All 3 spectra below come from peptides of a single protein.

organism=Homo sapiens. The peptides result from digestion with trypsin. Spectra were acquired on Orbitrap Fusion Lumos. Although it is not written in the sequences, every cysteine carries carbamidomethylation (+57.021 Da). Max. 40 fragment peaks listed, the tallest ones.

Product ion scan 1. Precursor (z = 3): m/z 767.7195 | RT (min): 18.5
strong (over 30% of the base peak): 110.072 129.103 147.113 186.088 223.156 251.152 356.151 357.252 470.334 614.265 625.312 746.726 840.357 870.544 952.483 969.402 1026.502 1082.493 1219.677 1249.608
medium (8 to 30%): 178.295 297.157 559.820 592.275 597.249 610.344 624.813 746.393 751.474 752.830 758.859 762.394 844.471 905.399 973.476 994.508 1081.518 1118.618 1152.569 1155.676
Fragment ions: y1 +K at 147.11 | y3 +PL at 357.25 | y4 +L at 470.33 | y8 at 870.54 | y10 +TM[Oxidation] at 1118.62 | y10++ at 559.82 | y11 +T at 1219.68 | y11++ at 610.34 | y17++ at 952.48 | b2 +HI at 251.15 | b5 +M[Oxidation]SE at 614.27 | b7 +PE at 840.36 | b8 +E at 969.40 | b9 +I at 1082.49 | b10++ +T at 592.28 | y1-H2O at 129.10 | y11-CH4SO at 1155.68 | b8-CH4SO at 905.40 | a2 at 223.16 | prec-CH4SO+++ at 746.39 | internal-GQ at 186.09 | immonium H at 110.07 | prec-CH4SO+++ M+1 at 746.73
Match: HIM[Oxidation]SEPEEITTM[Oxidation]SGQKLPLK
How sure: almost certain

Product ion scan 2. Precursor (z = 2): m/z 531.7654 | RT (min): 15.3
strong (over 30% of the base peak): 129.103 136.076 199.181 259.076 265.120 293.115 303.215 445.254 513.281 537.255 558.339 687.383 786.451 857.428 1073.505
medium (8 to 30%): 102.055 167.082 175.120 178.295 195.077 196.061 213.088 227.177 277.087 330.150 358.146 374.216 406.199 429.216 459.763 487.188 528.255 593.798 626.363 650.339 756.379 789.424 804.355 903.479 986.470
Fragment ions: y1 +R at 175.12 | y3 +AQ at 374.22 | y4 +A at 445.25 | y5 +L at 558.34 | y6 +E at 687.38 | y7 +V at 786.45 | b2 +EM[Oxidation] at 277.09 | b2-CH4SO at 213.09 | b2-H2O at 259.08 | b3-H2O at 358.15 | b4-H2O at 487.19 | a1 at 102.06
Match: EM[Oxidation]VELAAQR
How sure: almost certain
Probable second peptide in the scan: MKETAENYLGHTAK/3 at m/z 531.60, with y5 at 513.28 | y6 at 626.36 | y7 at 789.42 | b7 at 804.36 | y8 at 903.48

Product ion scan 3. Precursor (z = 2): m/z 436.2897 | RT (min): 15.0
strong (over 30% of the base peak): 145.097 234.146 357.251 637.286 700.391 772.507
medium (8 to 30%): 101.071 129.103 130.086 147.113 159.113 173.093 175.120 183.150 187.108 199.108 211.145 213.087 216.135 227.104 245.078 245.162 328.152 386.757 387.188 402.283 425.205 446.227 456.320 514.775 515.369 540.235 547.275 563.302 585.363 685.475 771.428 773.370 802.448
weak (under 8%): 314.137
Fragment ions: y1 +R at 175.12 | y3 +VK at 402.28 | y4 +L at 515.37 | y6 +GI at 685.48 | y7 +S at 772.51 | y7++ at 386.76 | b2 +VS at 187.11 | a2 at 159.11 | a3 at 216.14
Match: VSGILVKR
How sure: almost certain

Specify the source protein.
Cleavage and polyadenylation specificity factor subunit 3 (CPSF3, Q9UKF6).

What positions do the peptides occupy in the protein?
HIMSEPEEITTMSGQKLPLK (366-385), VSGILVKR (481-488), EMVELAAQR (667-675).

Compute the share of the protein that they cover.
The peptides cover 37 of the 684 residues, i.e. 5%.